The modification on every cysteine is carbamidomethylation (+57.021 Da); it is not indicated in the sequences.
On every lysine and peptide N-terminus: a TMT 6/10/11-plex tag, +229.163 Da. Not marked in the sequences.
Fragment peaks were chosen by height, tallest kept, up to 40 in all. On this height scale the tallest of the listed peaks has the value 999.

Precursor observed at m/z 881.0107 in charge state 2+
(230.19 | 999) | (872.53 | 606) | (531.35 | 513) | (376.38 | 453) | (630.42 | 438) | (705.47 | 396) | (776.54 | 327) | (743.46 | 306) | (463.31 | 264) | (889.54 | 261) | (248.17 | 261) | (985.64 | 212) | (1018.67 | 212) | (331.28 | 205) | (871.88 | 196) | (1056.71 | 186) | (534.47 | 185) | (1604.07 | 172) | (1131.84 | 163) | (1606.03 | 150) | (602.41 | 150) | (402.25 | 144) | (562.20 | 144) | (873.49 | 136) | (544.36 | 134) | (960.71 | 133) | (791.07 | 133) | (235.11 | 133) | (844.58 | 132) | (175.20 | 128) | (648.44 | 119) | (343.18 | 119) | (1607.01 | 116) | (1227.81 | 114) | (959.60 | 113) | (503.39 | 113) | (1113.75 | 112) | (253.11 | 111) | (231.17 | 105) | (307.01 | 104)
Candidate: TGLELEIEDKR (high)
Formula: C71[13C]8H135N17[15N]2O25
Bonds covered: 6 of 10
Protein: Anoctamin-5 (ANO5, Q75V66)
Species: Homo sapiens
Residues the ladder does not order: G2-E4, E8-K10
Ions assigned: 175.20 -> y1, 331.28 -> b1, 602.41 -> a4, 630.42 -> b4, 743.46 -> b5, 776.54 -> y4, 844.58 -> a6, 871.88 -> precursor-H2O++, 889.54 -> y5, 985.64 -> b7, 1018.67 -> y6, 1113.75 -> y7-H2O, 1131.84 -> y7

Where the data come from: The sample material stems from Homo sapiens. Proteolysis: trypsin. Instrument and fragmentation method: Orbitrap Fusion, HCD. Fragments were measured at unit resolution, so match them within 0.5 m/z.